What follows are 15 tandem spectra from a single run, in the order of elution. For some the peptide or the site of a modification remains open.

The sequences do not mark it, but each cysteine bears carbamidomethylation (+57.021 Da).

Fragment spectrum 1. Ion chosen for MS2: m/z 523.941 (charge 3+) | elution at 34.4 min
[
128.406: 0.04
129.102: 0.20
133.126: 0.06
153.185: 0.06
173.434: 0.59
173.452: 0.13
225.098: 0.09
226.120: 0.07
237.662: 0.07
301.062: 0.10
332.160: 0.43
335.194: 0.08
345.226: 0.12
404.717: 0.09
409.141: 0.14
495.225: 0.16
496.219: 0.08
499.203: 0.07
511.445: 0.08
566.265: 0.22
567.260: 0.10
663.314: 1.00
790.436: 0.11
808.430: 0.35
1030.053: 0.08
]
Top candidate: KLHSVAN(+0.98)GVPACTSK (prob. 90%)
Calculated monoisotopic mass: 1568.7981 Da | Protein match: Afadin- and alpha-actinin-binding protein (Ssx2ip, Q8VC66) | Neutral mass: 1568.801 Da | Stretches of unproven order: K1-G8, T13-K15
Peak labels:
  129.10 y1-H2O
  225.10 int(HS)
  332.16 y6(2+)
  335.19 y3
  404.72 b8(2+)
  495.23 y4
  566.27 y5
  663.31 y6
  808.43 b8

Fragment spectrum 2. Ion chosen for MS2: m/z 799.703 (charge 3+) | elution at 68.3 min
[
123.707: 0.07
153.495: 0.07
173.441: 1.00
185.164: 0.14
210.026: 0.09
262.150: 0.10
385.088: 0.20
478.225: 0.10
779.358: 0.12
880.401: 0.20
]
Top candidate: VLCLDKDATDQEQTSDVTDSR picked at isotope +1 (prob. 60%)
Neutral mass: 2396.087 Da (M+1 peak)
Peak labels:
  185.16 a2
  262.15 y2
  478.23 y4
  779.36 y7
  880.40 y8

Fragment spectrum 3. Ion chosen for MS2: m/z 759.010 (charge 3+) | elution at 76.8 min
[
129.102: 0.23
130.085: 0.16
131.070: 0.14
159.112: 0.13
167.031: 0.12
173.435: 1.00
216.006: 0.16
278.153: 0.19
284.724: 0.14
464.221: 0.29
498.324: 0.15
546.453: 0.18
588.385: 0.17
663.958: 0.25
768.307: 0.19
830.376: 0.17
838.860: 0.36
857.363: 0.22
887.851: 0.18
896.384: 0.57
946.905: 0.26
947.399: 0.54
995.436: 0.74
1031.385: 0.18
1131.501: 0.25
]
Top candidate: VSVPTN(+0.98)GQCSLHCEQIGEMK (prob. 90%)
Calculated monoisotopic mass: 2274.0079 Da | Protein match: CDK5 regulatory subunit-associated protein 2 (Cdk5rap2, Q8K389) | Neutral mass: 2274.008 Da | Stretches of unproven order: V1-V3, G7-L11, H12-I16, G17-E18, M19-K20
Peak labels:
  129.10 y1-H2O
  130.09 y1-NH3
  131.07 y2-NH3(2+)
  159.11 a2
  278.15 y2
  464.22 y4
  663.96 y17(3+)
  838.86 y14(2+)
  896.38 y15(2+)
  946.91 y16(2+)
  947.40 y16(2+) iso1
  995.44 y17(2+)
  1131.50 y9

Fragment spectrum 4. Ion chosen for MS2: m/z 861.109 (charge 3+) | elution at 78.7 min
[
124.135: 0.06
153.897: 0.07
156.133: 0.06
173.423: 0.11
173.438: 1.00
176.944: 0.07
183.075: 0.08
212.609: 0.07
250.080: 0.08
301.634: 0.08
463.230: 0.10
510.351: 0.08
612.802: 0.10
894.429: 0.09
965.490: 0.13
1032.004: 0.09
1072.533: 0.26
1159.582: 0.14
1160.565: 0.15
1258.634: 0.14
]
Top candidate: APQKPGGTIACAAVVSPLGPSASSDNK picked at isotope +1 (prob. 60%)
Neutral mass: 2580.305 Da (M+1 peak)
Peak labels:
  1072.53 y11
  1159.58 y12
  1160.57 b25(2+)
  1258.63 y13

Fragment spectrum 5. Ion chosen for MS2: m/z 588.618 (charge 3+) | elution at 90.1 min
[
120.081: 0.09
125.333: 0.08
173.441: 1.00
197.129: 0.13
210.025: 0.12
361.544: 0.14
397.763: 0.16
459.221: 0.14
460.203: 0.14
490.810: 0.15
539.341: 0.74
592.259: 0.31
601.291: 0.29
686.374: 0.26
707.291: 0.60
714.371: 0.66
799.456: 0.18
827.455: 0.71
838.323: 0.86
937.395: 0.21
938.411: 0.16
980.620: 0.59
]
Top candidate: KLEDDILVMDDQN(+0.98)SK (prob. 75%); or KLEDDILVMDDQ(+0.98)NSK (prob. 15%)
Protein match: Myosin-11 (Myh11, O08638) | Neutral mass: 1762.832 Da
Peak labels (first sequence):
  459.22 y4-H2O
  460.20 y4-NH3
  592.26 y5
  601.29 b5
  686.37 a6
  707.29 y6
  714.37 b6
  799.46 a7
  827.46 b7
  838.32 y7
  937.40 y8

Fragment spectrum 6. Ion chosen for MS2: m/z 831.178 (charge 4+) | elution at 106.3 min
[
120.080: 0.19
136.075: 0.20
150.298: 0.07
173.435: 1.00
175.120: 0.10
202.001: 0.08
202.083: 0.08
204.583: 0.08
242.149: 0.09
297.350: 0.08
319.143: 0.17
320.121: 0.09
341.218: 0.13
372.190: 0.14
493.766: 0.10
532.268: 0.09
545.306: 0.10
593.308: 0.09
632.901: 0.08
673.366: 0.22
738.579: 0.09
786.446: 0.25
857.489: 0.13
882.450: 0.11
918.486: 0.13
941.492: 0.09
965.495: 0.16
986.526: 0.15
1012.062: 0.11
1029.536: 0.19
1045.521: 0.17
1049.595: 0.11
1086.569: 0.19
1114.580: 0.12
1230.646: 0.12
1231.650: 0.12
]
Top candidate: NSGLVFEDKPKPSTQSLQSYQEALQEQIR picked at isotope +1 (prob. 90%)
Calculated monoisotopic mass: 3319.6684 Da | Protein match: Centrosome and spindle pole associated protein 1 (Cspp1, B2RX88) | Neutral mass: 3320.683 Da (M+1 peak) | Stretches of unproven order: N1-S2, G3-L4, V5-Y20, E26-I28
Peak labels:
  120.08 immonium F
  136.08 immonium Y
  175.12 y1
  202.08 b2
  372.19 b4
  493.77 y8(2+)
  545.31 y4
  673.37 y5
  786.45 y6
  857.49 y7
  986.53 y8
  1114.58 y9

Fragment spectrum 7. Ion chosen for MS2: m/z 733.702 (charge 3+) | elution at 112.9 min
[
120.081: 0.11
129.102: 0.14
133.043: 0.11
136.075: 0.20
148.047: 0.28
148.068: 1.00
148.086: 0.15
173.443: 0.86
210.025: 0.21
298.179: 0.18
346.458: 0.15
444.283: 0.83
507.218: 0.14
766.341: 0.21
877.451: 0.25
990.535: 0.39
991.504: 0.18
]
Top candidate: MSPSSLYSQQVLCSSVPLSK picked at isotope +1 (prob. 60%)
Neutral mass: 2198.084 Da (M+1 peak)
Peak labels:
  129.10 y1-H2O
  133.04 immonium C(cam)
  136.08 immonium Y
  298.18 int(PLS)
  444.28 y4
  507.22 int(YSQQ)
  766.34 b7
  877.45 y8
  990.54 y9

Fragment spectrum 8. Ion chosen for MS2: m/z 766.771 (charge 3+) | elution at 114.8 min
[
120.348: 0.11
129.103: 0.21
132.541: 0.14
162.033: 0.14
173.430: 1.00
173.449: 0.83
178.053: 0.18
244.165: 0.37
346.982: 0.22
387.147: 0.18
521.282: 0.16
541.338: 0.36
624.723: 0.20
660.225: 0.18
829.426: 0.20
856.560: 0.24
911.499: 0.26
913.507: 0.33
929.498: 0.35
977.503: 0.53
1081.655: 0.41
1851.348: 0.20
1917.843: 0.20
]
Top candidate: KLDSSPSLTLSSPQISLVTVPK picked at isotope +1 (prob. 60%)
Neutral mass: 2297.291 Da (M+1 peak)
Peak labels:
  129.10 y1-H2O
  244.17 y2
  541.34 y10(2+)
  856.56 y8
  911.50 b9-H2O
  929.50 b9
  1081.66 y10

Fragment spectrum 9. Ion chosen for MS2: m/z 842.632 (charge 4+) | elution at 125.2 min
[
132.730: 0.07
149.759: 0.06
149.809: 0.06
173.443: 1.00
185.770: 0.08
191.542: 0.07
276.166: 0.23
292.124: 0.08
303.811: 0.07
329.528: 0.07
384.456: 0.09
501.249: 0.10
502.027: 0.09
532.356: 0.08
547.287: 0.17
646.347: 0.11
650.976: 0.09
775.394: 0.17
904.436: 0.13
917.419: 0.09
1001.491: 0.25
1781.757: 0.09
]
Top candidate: N(+0.98)ASELDLMEVQNPVTHDDGNANPEEVVGDTR picked at isotope +1 (prob. 20%); or NASELDLMEVQNPVTHDDGN(+0.98)ANPEEVVGDTR picked at isotope +1 (prob. 15%); or NASELDLMEVQN(+0.98)PVTHDDGNANPEEVVGDTR picked at isotope +1 (prob. 10%); or NASELDLMEVQNPVTHDDGNAN(+0.98)PEEVVGDTR picked at isotope +1 (prob. 10%)
Neutral mass: 3366.499 Da (M+1 peak)
Peak labels (first sequence):
  276.17 y2
  501.25 y9(2+)
  547.29 y5
  646.35 y6
  775.39 y7
  904.44 y8
  1001.49 y9

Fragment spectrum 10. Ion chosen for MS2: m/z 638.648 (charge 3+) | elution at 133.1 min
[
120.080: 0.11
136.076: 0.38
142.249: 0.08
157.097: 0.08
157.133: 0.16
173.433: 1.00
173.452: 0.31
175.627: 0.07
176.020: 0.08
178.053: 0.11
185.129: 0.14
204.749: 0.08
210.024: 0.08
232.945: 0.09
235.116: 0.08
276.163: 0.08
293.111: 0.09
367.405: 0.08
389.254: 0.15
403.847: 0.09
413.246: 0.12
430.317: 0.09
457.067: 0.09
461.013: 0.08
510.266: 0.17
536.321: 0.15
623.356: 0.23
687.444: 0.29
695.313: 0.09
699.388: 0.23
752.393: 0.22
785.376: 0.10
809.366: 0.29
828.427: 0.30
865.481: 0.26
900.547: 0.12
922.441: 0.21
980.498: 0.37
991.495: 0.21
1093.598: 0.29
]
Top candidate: HPPTFDNLYEYFITR picked at isotope +1 (prob. 99%)
Calculated monoisotopic mass: 1911.9155 Da | Protein match: Dynein axonemal heavy chain 8 (Dnah8, Q91XQ0) | Neutral mass: 1912.922 Da (M+1 peak) | Stretches of unproven order: H1-P2, P3-D6, T14-R15
Peak labels:
  120.08 immonium F
  136.08 immonium Y
  235.12 b2
  276.16 y2
  389.25 y3
  536.32 y4
  695.31 b6
  699.39 y5
  809.37 b7
  828.43 y6
  922.44 b8
  991.50 y7

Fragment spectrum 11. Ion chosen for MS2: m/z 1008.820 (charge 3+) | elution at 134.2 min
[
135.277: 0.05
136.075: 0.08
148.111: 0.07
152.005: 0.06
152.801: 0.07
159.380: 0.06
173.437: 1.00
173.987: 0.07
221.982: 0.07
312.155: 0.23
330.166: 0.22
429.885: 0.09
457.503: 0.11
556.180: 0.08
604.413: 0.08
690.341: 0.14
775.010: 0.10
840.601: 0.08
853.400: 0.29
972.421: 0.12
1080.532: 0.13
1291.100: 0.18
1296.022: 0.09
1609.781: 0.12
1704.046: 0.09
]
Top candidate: LSEIPMEACHFVSLESLNLYQNCIR picked at isotope +1 (prob. 90%)
Calculated monoisotopic mass: 3022.4351 Da | Protein match: DISP complex protein LRCH3 (Lrch3, Q8BVU0) | Neutral mass: 3023.438 Da (M+1 peak) | Stretches of unproven order: L1-E3, P5-V12, S13-L17, N18-L19, Q21-R25
Peak labels:
  136.08 immonium Y
  312.16 b3-H2O
  330.17 b3
  690.34 y5
  853.40 y6
  1080.53 y8
  1291.10 y21(2+)
  1609.78 y13

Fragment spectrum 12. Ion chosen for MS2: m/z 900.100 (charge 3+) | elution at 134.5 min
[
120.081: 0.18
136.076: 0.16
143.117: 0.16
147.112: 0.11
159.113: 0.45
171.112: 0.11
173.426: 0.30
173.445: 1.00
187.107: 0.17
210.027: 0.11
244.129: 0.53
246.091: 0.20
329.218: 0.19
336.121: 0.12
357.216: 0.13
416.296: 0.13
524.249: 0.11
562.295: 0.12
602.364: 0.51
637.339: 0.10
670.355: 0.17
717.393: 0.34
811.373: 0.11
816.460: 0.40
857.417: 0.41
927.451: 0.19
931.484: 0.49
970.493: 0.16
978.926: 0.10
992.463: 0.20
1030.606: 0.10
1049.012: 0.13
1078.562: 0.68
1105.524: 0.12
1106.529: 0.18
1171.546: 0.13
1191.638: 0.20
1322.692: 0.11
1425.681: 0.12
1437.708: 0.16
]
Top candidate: SVGLMNLETNNSDMLFDVDGELRK picked at isotope +1 (prob. 75%); or SVGLMNLETN(+0.98)NSDMLFDVDGELRK (prob. 5%); or SVGLMNLETNN(+0.98)SDMLFDVDGELRK (prob. 5%)
Neutral mass: 2697.278 Da (M+1 peak)
Peak labels (first sequence):
  120.08 immonium F
  143.12 int(GL-CO)
  147.11 y1
  159.11 a2
  171.11 int(GL)
  187.11 b2
  244.13 b3
  246.09 int(MN)
  329.22 a4
  357.22 b4
  416.30 y3
  602.36 y5
  717.39 y6
  811.37 y14-NH3(2+)
  816.46 y7
  927.45 y16(2+)
  931.48 y8
  1078.56 y9
  1105.52 y19(2+)
  1191.64 y10
  1322.69 y11
  1437.71 y12

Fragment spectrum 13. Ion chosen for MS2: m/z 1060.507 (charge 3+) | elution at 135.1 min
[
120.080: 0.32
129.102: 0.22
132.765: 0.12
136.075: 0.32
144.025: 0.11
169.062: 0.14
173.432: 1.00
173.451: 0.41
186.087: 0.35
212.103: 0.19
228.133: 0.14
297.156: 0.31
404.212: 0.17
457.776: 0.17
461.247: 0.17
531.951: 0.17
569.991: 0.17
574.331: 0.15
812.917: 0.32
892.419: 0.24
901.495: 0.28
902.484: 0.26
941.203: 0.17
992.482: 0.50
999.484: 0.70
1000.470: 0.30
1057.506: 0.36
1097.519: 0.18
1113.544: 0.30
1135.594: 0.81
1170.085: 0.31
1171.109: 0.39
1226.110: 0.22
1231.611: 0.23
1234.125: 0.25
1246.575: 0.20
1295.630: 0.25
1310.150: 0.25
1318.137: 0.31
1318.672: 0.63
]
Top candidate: GQEGGDPAQLLESLCSQLCPHGAQALTQGR picked at isotope +1 (prob. 90%)
Calculated monoisotopic mass: 3177.4931 Da | Protein match: Codanin-1 (Cdan1, Q8CC12) | Neutral mass: 3178.499 Da (M+1 peak) | Stretches of unproven order: G1-Q2, E3-A8, L11-E12, S13-L14, C15-L18, P20-H21, G22-A25, T27-R30
Peak labels:
  169.06 b2-NH3
  186.09 b2
  297.16 int(PAQ)
  461.25 y4
  574.33 y5
  892.42 y16(2+)
  901.50 y9
  992.48 y18(2+)
  1113.54 y20(2+)
  1135.59 y11
  1170.09 y21(2+)
  1234.13 y22(2+)
  1295.63 y12

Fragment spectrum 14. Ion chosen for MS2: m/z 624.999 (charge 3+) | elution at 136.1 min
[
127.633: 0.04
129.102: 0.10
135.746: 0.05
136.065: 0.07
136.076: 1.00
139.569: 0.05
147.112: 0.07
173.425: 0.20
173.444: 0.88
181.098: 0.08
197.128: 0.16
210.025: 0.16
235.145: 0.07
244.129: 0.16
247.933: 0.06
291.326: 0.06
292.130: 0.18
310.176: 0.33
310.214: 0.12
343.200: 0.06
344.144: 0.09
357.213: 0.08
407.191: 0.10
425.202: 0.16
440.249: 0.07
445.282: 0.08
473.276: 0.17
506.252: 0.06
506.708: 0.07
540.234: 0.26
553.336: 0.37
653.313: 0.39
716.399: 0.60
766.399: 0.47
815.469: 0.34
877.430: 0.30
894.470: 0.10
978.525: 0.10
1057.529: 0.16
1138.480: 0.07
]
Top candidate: KDPVLYVYQLLDDYK picked at isotope +1 (prob. 99%)
Calculated monoisotopic mass: 1870.9717 Da | Neutral mass: 1871.975 Da (M+1 peak) | Stretches of unproven order: K1-D2, P3-V4
Peak labels:
  129.10 y1-H2O
  136.08 immonium Y
  147.11 y1
  197.13 int(PV)
  244.13 b2
  292.13 int(YQ)
  310.18 y2
  310.21 int(PVL)
  344.14 int(LDD)
  407.19 y3-H2O
  425.20 y3
  440.25 b4
  473.28 int(PVLY)
  540.23 y4
  553.34 b5
  653.31 y5
  716.40 b6
  766.40 y6
  815.47 b7
  877.43 y7-NH3
  894.47 y7
  978.53 b8
  1057.53 y8

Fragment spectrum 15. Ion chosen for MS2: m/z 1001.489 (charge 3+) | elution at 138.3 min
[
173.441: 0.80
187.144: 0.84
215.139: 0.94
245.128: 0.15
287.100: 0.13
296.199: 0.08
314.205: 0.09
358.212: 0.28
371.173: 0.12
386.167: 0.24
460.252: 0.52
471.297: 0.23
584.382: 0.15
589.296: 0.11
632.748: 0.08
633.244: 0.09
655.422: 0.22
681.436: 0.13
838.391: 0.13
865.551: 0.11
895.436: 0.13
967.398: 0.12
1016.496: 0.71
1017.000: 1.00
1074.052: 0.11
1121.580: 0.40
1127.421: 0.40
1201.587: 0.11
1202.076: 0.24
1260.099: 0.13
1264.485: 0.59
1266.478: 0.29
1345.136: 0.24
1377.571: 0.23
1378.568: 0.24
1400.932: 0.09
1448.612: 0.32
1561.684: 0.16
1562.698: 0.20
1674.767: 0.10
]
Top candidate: TLVGNDCPLPFLLLAIHCCSMEPSTR picked at isotope +1 (prob. 98%)
Calculated monoisotopic mass: 3000.4330 Da | Protein match: Dual specificity testis-specific protein kinase 1 (Tesk1, O70146) | Neutral mass: 3001.445 Da (M+1 peak) | Stretches of unproven order: T1-L2, G4-D6, C7-L9, P10-L12, C19-M21, P23-R26
Peak labels:
  187.14 a2
  215.14 b2
  245.13 int(PF)
  287.10 int(GND)
  296.20 b3-H2O
  314.21 b3
  358.21 int(LPF)
  371.17 int(CPL)
  386.17 int(VGND)
  460.25 y4
  471.30 int(LPFL)
  584.38 int(PFLLL)
  589.30 y5
  632.75 y10(2+)
  655.42 int(PFLLLA)
  681.44 int(PLPFLL)
  967.40 y8
  1016.50 y17(2+)
  1017.00 y17(2+) iso1
  1127.42 y9
  1201.59 y20(2+)
  1264.49 y10
  1377.57 y11
  1378.57 y11 iso1
  1448.61 y12
  1561.68 y13
  1562.70 y13 iso1
  1674.77 y14

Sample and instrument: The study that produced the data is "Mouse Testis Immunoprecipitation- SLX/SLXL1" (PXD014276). Taxon: Mus musculus. Immunoprecipitation of SLX/SLXL1 from mouse testis lysate followed by mass spectrometry. Testes from wild type, Slx knockout, Slxl1 knockout and double knockout males were compared to identify interacting proteins. The sample: material: testis lysate; treatment: SLX/SLXL1 antibody immunoprecipitation. Proteins were subjected to digestion with trypsin. Acquired with HCD fragmentation.